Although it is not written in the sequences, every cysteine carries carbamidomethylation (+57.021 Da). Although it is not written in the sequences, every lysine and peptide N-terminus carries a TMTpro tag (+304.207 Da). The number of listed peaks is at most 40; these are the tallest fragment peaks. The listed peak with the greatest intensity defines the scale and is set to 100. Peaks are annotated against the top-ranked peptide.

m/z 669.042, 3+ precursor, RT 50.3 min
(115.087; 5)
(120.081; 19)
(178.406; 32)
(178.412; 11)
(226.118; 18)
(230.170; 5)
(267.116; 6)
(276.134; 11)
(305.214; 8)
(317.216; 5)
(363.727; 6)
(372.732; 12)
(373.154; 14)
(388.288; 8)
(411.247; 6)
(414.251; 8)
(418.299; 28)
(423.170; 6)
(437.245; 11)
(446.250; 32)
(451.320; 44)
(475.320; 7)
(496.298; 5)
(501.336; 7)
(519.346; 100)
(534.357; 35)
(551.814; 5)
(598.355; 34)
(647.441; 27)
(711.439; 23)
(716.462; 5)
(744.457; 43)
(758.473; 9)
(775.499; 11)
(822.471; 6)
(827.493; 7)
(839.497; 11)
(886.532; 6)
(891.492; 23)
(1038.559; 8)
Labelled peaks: 451.320 y1+ +K, 598.355 y2+ +M(+15.99), 711.439 y3+ +L, 839.497 y4+ +Q, 418.299 b1+ +L, 519.346 b2+ +T, 744.457 b4+ +PQ, 891.492 b5+ +M(+15.99), 1038.559 b6+ +F, 534.357 y2-CH4SO+, 647.441 y3-CH4SO+, 775.499 y4-CH4SO+, 822.471 y4-NH3+, 501.336 b2-H2O+, 827.493 b5-CH4SO+, 716.462 a4+, 226.118 internal PQ, 276.134 internal FQ, 373.154 internal PQM(+15.99), 423.170 internal QM(+15.99)F, 120.081 imm F, 305.214 intact tag
Possible peptides:
1. LTPQM(+15.99)FQQLM(+15.99)K 99%
Molecular formula: C77[13C]14H151N17[15N]4O24S2 | Monoisotopic mass: 2004.1033 Da | Backbone bonds with an ion: 9 of 10 | From protein: Eukaryotic translation initiation factor 4 gamma 1 (EIF4G1, Q04637) | Location: 771-781

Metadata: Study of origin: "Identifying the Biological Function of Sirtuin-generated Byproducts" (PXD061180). Organism: Homo sapiens. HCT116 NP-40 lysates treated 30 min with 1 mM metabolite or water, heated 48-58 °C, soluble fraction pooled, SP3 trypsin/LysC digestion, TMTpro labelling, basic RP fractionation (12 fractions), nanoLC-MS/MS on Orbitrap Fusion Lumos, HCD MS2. Experimental condition: strain: HCT116; material: cell lysate; extract: soluble fraction after 48-58 °C heat gradient; multiplexed treatments: water control, O-acetyl-ADP-ribose, ADP-ribose, nicotinamide, NAD, AMP (1 mM each). Proteins were subjected to digestion with trypsin. Mass spectrometer: Orbitrap Fusion Lumos. Fragmentation method: HCD.